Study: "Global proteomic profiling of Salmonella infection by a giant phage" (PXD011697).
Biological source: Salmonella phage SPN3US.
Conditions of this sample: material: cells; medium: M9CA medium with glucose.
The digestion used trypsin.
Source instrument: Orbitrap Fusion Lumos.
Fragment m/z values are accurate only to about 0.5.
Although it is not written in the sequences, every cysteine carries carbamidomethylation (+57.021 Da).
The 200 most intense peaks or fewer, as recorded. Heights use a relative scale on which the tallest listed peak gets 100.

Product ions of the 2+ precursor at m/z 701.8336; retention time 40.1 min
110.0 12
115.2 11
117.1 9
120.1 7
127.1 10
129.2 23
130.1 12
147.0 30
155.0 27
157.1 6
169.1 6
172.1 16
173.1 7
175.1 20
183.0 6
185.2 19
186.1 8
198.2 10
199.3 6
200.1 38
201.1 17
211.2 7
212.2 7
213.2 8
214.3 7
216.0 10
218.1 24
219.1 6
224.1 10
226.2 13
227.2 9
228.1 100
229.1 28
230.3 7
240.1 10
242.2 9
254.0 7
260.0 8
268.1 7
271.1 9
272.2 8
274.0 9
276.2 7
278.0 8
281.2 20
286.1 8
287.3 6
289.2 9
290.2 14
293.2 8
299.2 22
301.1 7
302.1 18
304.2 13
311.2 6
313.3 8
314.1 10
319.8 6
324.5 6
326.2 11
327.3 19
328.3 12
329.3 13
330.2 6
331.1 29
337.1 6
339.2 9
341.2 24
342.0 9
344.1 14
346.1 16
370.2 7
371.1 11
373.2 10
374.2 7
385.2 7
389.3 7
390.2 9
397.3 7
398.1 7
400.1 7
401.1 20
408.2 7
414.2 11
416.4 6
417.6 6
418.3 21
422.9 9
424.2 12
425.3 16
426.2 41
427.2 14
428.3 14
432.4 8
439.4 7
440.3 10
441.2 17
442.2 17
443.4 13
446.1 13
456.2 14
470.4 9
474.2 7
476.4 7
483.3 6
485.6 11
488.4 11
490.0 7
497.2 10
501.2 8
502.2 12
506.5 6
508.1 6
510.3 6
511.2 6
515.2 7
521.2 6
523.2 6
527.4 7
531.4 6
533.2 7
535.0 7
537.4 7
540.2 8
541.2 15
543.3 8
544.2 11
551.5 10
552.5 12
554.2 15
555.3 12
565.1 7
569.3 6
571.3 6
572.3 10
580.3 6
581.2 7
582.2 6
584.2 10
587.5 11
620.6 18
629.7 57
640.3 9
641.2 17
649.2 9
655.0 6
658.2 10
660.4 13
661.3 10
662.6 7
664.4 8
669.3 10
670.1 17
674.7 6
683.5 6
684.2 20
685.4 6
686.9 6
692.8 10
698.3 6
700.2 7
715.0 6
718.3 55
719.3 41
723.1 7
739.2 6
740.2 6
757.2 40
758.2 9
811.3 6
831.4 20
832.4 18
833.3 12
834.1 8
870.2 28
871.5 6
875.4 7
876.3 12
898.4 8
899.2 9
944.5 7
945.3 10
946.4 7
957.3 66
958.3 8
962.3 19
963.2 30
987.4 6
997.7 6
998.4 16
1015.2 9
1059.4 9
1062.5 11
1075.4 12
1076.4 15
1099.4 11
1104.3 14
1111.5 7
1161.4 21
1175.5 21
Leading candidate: SGPGFSLSEDHAAK
Estimated probability: 0.99
Mods: none
Chemical formula: C60H91N17O22
Theoretical neutral mass: 1401.6525 Da
Bonds covered: 11 of 13
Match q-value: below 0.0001
Species: Salmonella phage
Ions assigned: y9 at 957.3; y12^2+ at 629.7; y4 at 426.2; y7 at 757.2; y2-18 at 200.1; y1 at 147.0; y2 at 218.1; b4 at 299.2; y11 at 1161.4; y5 at 541.2; y4 M+1 at 427.2; b5 at 446.1; imm H at 110.0; p-18^2+ at 692.8; b3-18 at 224.1; y3 at 289.2; y7 M+1 at 758.2; b3 at 242.2; a4 or y3-18 at 271.1; y9 M+1 at 958.3; imm F at 120.1; b6 at 533.2; b6-18 at 515.2; y4-18 at 408.2; y7-18 at 739.2